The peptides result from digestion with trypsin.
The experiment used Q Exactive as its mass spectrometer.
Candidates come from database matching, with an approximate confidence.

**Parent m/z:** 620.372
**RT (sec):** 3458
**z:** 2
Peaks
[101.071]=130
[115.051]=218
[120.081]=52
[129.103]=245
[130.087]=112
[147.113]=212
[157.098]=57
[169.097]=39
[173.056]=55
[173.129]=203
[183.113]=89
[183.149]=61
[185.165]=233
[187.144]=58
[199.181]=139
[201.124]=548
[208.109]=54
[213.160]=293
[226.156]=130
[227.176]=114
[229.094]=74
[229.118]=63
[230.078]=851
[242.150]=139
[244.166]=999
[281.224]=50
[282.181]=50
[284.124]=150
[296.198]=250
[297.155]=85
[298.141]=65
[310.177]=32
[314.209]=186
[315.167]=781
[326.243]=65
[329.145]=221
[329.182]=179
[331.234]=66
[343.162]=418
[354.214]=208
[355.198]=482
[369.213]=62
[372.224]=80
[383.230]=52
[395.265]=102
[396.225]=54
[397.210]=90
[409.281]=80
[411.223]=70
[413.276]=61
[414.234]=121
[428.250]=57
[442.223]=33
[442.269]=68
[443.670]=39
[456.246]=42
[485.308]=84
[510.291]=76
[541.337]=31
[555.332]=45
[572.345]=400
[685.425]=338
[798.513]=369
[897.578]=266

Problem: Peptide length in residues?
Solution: 12 residues in total.

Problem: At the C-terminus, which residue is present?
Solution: K (lysine).

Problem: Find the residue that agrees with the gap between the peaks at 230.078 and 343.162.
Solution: Gap 113.084: leucine or isoleucine (L/I), residue mass 113.084.

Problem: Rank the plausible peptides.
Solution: GGDIVLLSLQPK
Conf.: near certain

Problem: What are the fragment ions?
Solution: 101.07: Imm-Q; 115.05: b2; 129.10: y1-H2O; 130.09: y1-NH3; 147.11: y1; 173.06: internal-GD; 173.13: internal-LS-CO; 183.11: internal-LS-H2O; 185.17: internal-IV-CO; 199.18: internal-LL-CO; 201.12: internal-LS; 213.16: internal-IV; 226.16: y2-H2O; 227.18: internal-LL; 229.12: internal-DI; 230.08: b3; 242.15: internal-LQ; 244.17: y2; 296.20: internal-LLS-H2O; 314.21: internal-LLS; 315.17: a4; 326.24: internal-IVL; 329.18: internal-SLQ; 343.16: b4; 354.21: y3-H2O; 355.20: y3-NH3; 372.22: y3; 413.28: internal-VLLS; 442.27: internal-LSLQ; 485.31: y4; 572.35: y5; 685.43: y6; 798.51: y7; 897.58: y8